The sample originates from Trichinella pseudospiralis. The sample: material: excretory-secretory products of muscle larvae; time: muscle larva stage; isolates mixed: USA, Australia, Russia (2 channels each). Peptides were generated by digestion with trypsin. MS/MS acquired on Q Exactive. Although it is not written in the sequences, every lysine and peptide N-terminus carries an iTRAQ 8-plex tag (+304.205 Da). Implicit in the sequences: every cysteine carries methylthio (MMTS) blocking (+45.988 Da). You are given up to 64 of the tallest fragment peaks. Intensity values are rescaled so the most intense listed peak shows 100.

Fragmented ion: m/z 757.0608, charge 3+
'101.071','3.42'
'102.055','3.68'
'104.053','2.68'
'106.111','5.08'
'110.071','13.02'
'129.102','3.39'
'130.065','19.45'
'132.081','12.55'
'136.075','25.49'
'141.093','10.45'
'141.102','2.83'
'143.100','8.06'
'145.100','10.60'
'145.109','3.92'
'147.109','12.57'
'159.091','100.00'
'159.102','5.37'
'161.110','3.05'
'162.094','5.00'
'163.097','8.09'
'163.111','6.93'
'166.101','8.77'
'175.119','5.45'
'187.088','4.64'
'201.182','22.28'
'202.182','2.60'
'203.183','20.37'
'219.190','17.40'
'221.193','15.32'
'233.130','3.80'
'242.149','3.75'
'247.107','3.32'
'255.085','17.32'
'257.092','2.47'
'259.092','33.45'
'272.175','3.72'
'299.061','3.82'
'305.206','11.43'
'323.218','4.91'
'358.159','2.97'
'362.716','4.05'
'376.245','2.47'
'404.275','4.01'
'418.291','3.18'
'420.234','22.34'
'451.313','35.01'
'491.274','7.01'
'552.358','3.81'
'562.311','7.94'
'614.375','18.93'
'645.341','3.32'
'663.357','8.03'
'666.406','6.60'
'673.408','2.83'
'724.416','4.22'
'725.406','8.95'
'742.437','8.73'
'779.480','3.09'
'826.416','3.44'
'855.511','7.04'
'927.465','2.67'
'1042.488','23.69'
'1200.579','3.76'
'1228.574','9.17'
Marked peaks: 451.313 = y1 +K, 614.375 = y2 +Y, 742.437 = y3 +Q, 855.511 = y4 +I, 420.234 = b1 +N(+0.98), 491.274 = b2 +A, 562.311 = b3 +A, 663.357 = b4 +T, 826.416 = b5 +Y, 927.465 = b6 +T, 1042.488 = b7 +D, 1228.574 = b8 +W, 725.406 = y3-NH3, 645.341 = b4-H2O, 1200.579 = a8, 242.149 = int IQ, 101.071 = imm. Q, 136.075 = imm. Y, 159.091 = imm. W
Candidates: {"N(+0.98)AATYTDWWIQYK": "near certain"}
PTMs: deamidation on N1 | Formula: C93[13C]14H153N23[15N]2O29 | Precursor error: -3.1 ppm | Cleavages seen: 12 of 12 | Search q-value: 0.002